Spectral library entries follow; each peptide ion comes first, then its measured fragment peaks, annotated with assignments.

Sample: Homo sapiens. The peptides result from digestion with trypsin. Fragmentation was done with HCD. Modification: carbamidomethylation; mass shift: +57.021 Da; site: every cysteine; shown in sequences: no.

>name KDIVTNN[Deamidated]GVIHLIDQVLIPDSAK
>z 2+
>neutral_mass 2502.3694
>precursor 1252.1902
|m/z|интенсивность|отнесение|
|---:|---:|---:|
|212.9257|2||
|212.9426|2||
|300.1188|2|int. PDS|
|305.1821|11|y3|
|371.1568|2|int. PDSA|
|420.2111|2|y4|
|456.2838|3|b4|
|499.2529|6|y5-H2O|
|517.2624|100|y5|
|557.3321|2|b5|
|630.3451|12|y6|
|709.8942|2|b13²⁺|
|743.4305|6|y7|
|786.3956|10|b7|
|831.4387|2|b15²⁺|
|842.4904|3|y8|
|843.4372|3|b8|
|880.9819|9|b16²⁺|
|932.5623|5||
|937.5251|15|b17²⁺|
|942.4922|9|b9|
|943.4776|2||
|953.5250|2|y9-NH3|
|970.5566|7|y9|
|994.0652|12|b18²⁺|
|1024.5658|3|y19²⁺|
|1045.6329|2||
|1055.5767|9|b10|
|1074.0945|5|y20²⁺|
|1085.5972|8|y10|
|1088.6633|2||
|1096.5909|3||
|1100.0983|2|b20²⁺|
|1130.6239|2|y21²⁺|
|1164.6182|2||
|1192.6293|8|b11|
|1198.6801|6|y11|
|1201.7352|3||
|1243.1981|8|prec-H2O²⁺|
|1305.7209|12|b12|
|1309.6912|2||
|1311.7540|3|y12|
|1418.7988|7|b13|
|1448.8092|12|y13|
|1510.7528|2||
|1531.8463|2||
|1533.8293|11|b14|
|1534.8619|2||
|1561.8978|6|y14|
|1661.9020|3|b15|
|1717.9973|8|y16|
|1760.9592|6|b16|
|1761.9343|3||
|1833.0170|2|y17|
|1874.0493|19|b17|
|1947.0273|3|y18|
|1959.1498|3||
|1969.1078|2|b18-H2O|
|1970.0846|3|b18-NH3|
|1987.1295|56|b18|
|2048.1177|2|y19|
|2099.8772|2||
|2200.2263|2||
|2368.1572|2||
Chance of being right: 99%

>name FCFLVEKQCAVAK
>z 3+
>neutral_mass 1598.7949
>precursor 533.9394
|m/z|интенсивность|отнесение|
|---:|---:|---:|
|101.0714|4|immonium Q|
|102.0555|5|immonium E|
|103.0548|2||
|104.0533|6||
|110.0718|33||
|120.0811|100|immonium F|
|129.1025|44|y1-H2O|
|130.0654|5||
|130.0864|9|y1-NH3|
|133.0861|4||
|136.0759|17||
|143.1181|12|int. AV-CO|
|147.1130|14|y1|
|159.0918|2||
|165.1025|32||
|171.1129|4|int. AV|
|175.1192|11||
|185.1653|8|int. LV-CO|
|186.1239|6||
|187.1440|8||
|191.1180|5||
|193.1087|4||
|200.1398|5|y2-H2O|
|213.1598|4|int. LV|
|218.1501|9|y2|
|233.1651|13|int. FL-CO|
|239.0949|5||
|240.1338|7||
|261.1598|9|int. FL|
|269.1069|4||
|280.1116|12|a2|
|291.0798|7||
|308.1068|23|b2|
|402.7232|4|y7²⁺|
|421.1919|8|int. CFL|
|430.2769|6||
|455.1754|4|b3|
|458.2402|6|y8-H2O²⁺|
|477.2432|2||
|482.2173|4||
|516.7781|10|y9²⁺|
|543.3625|7||
|548.2858|5|y5|
|549.3137|4||
|573.3243|8|y10²⁺|
|618.3223|4||
|631.4106|4||
|646.8558|21|y11²⁺|
|671.4198|6||
|676.3439|5|y6|
|686.3740|4||
|693.9073|4||
|698.2927|10||
|726.8694|5|y12²⁺|
|727.3715|7|y12²⁺ iso1|
|730.4230|5||
|742.4571|7||
|749.9514|4||
|799.3387|6||
|804.4402|5|y7|
|854.4714|4||
|915.4716|3|y8-H2O|
|933.4869|10|y8|
|1032.5503|8|y9|
Chance of being right: 99%

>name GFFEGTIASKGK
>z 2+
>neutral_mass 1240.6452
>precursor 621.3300
|m/z|интенсивность|отнесение|
|---:|---:|---:|
|101.2672|4||
|110.0718|45||
|120.0811|99|immonium F|
|129.1026|100|y1-H2O|
|130.0866|9|y1-NH3|
|133.0434|7||
|136.0622|5||
|136.0761|27||
|141.1022|5||
|147.1128|22|y1|
|159.0769|7|int. GT|
|166.0612|4||
|175.1192|16||
|177.1024|44|a2|
|186.1247|5|y2-H2O|
|199.1803|7||
|204.1346|7|y2|
|205.0974|20|b2|
|207.1130|14||
|216.1344|5|int. SK|
|223.1561|4||
|232.1115|20||
|235.1073|4||
|249.1237|7|int. FE-CO|
|251.1503|18||
|272.1615|5|int. GTI|
|277.1184|20|int. FE|
|307.1441|9||
|321.4766|4||
|327.6339|4||
|332.2299|5|y3|
|334.1387|9|int. FEG|
|352.1661|17|b3|
|377.1801|4||
|419.2622|15|y4|
|428.8543|30||
|446.8645|17||
|482.2357|5||
|490.3006|25|y5|
|491.2230|4||
|492.2928|5||
|494.0042|4||
|500.3474|5||
|510.2784|5|y10-H2O²⁺|
|513.2444|5||
|514.0614|4||
|516.9246|4||
|519.2855|34|y10²⁺|
|541.2574|6||
|603.3837|13|y6|
|610.3022|4||
|694.8603|6||
|704.4308|17|y7|
|713.0439|5||
|721.3900|5||
|728.4056|30||
|761.4537|73|y8|
|785.9448|5||
|786.3805|6||
|841.3739|4||
|890.4938|33|y9|
|999.4800|6||
|1037.5613|14|y10|
|1194.8208|5||
Chance of being right: 99%

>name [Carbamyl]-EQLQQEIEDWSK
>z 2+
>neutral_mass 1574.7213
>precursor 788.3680
|m/z|интенсивность|отнесение|
|---:|---:|---:|
|101.0712|67|immonium Q|
|102.0552|38|immonium E|
|120.0809|42||
|129.0658|18||
|129.1021|17|y1-H2O|
|130.0860|7|y1-NH3|
|134.0446|17||
|136.0755|13||
|145.0604|15|a1|
|147.0763|7||
|147.1127|21|y1|
|151.1376|7||
|153.1020|7||
|159.0918|19|immonium W|
|173.0554|52|b1|
|197.1283|16||
|201.1053|13||
|214.1547|22|int. QL-CO|
|215.1389|12|int. EI-CO|
|216.1335|6|y2-H2O|
|217.0822|13|int. ED-CO|
|225.1231|15|int. EI-H2O|
|227.1022|6||
|229.1003|7||
|234.1442|35|y2|
|235.0915|15||
|240.0972|57|int. QE-H2O|
|241.0819|13||
|242.1487|24|int. QL|
|243.1335|13|int. EI|
|245.0760|8|int. ED|
|258.1077|41|int. QE|
|259.0918|7||
|283.1031|8|b2-H2O|
|284.0873|16|b2-NH3|
|301.1135|100|b2|
|306.1171|20||
|322.1757|20||
|327.1296|7||
|353.1813|23|int. QEI-H2O|
|358.1411|6||
|369.1392|27||
|370.2084|13|int. QLQ|
|371.1913|8|int. QEI|
|414.1974|21|b3|
|420.2234|42|y3|
|482.2237|19||
|535.2510|50|y4|
|610.2804|6||
|646.2822|6|y5-H2O|
|664.2928|37|y5|
|777.3762|21|y6|
|799.3508|6|b6|
|886.3799|7||
|906.4174|29|y7|
|957.4147|6||
|1016.4575|7|y8-H2O|
|1017.4550|31|y8-NH3|
|1034.4774|27|y8|
|1070.4991|14||
|1128.6805|14||
|1145.5074|35|y9-NH3|
|1162.5376|21|y9|
|1275.6189|8|y10|
Chance of being right: 99%